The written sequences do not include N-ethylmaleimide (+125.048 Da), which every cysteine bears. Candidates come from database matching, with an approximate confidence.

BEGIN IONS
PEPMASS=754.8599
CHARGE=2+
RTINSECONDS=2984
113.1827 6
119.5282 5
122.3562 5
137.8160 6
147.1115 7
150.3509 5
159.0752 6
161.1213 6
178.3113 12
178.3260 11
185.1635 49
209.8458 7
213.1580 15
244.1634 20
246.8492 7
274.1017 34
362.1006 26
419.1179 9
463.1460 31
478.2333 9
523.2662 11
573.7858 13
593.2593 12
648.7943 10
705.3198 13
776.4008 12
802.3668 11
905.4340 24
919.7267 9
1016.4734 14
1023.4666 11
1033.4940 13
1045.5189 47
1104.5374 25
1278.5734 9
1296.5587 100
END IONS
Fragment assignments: 147.11 y1; 478.23 y4; 593.26 y5; 1023.47 y9; 1296.56 y12; 648.79 y12²⁺; 705.32 y13²⁺; 213.16 b2; 1278.57 y12-H2O; 185.16 a2; 274.10 int(DGT)
Possible identities:
1. VIDGTDTTLDAMEK (confidence 90%)
Molecular formula: C62H105N15O26S
Precursor error: -1.6 ppm
Share of listed intensity explained: 44%
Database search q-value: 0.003
Measured neutral mass: 1507.705 Da

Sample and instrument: Organisms in this study: Yarrowia lipolytica and Rhodotorula toruloides. Experimental condition: strain: IFO0880; material: cells; method: label-free data-dependent acquisition, Orbitrap Fusion Lumos. The proteins were cleaved with trypsin. Frag. method: HCD.